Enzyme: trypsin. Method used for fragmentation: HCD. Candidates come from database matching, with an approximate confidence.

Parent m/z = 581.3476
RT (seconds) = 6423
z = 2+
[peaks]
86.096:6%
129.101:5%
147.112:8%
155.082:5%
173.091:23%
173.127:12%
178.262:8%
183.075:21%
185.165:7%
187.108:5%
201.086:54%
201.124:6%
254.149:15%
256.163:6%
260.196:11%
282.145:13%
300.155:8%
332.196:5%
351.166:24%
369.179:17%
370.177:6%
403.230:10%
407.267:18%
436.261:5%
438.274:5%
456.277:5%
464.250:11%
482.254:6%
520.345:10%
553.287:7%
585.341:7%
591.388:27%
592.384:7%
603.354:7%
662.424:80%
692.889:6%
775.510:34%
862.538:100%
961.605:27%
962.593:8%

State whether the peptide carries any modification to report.
No.

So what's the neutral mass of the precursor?
Take the m/z, subtract 1.00728, multiply what remains by 2, and you get 1160.681 Da.

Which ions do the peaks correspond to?
y1 +K (147.112) | y2 +L (260.196) | y3 +F (407.267) | y4 +L (520.345) | y5 +A (591.388) | y6 +A (662.424) | y7 +L (775.510) | y8 +S (862.538) | y9 +V (961.605) | b2 +EA (201.086) | b3 +V (300.155) | y1-H2O (129.101) | b2-H2O (183.075) | b3-H2O (282.145) | b4-H2O (369.179) | b5-H2O (482.254) | b6-H2O (553.287) | a2 (173.091) | int. SL-CO (173.127) | int. VS (187.108) | int. SL (201.124) | int. LAA (256.163) | int. ALF (332.196) | int. AALF (403.230) | imm(L/I) (86.096)

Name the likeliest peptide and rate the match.
EAVSLAALFLK (confidence 99%)

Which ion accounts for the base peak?
The identity of the m/z 862.538 peak is y8: the last 8 residues (SLAALFLK), charge 1+.

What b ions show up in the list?
b2 and b3.

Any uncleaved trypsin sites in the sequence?
None were missed.

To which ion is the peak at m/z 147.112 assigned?
The signal at m/z 147.112 corresponds to y1, namely the last residue (K), charge 1+.